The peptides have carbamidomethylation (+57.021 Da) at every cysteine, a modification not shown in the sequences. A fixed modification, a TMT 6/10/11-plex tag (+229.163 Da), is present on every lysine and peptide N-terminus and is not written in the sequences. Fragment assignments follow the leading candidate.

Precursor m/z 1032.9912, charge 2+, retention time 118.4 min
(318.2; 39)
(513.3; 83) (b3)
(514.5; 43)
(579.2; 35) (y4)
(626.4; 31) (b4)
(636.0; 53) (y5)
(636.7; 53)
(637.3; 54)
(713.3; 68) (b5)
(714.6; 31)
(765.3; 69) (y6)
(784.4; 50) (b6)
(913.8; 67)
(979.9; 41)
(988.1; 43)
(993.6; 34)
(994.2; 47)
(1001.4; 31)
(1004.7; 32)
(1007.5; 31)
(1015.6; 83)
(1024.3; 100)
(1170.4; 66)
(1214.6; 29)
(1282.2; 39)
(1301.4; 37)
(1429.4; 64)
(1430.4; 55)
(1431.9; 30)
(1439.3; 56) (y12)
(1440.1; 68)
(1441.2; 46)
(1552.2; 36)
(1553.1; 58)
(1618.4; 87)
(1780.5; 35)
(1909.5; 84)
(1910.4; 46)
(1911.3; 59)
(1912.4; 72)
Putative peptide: GPELSAQEQMEGMLCR
How sure: almost certain, 99%
Not ruled out: nothing close
Modifications: only the fixed ones; Calculated monoisotopic mass: 2063.9641 Da; Protein: Spectrin beta chain (Sptbn2, Q68FG2); Position in protein: 2212-2227; Observed mass: 2063.968 Da

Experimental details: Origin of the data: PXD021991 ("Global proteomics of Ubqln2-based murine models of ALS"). Organisms in this study: Homo sapiens and Mus musculus. The study asks how loss or mutation of the proteasome shuttle UBQLN2, linked to familial ALS/FTD, changes the proteome of mouse neural tissue. This dataset is one TMT10-plex of hippocampus from Ubqln2 knockout and wild-type littermate male mice. It was split into 12 high-pH reversed-phase fractions, each analysed by SPS-MS3. The sample: material: hippocampus; tmt channels: Ubqln2 knockout and wild type littermates mixed; method: TMT10-plex SPS-MS3, Orbitrap Fusion; fraction: 11. Enzyme used for proteolysis: trypsin. Tandem mass spectra were obtained by CID. Fragment tolerance: 0.5 m/z.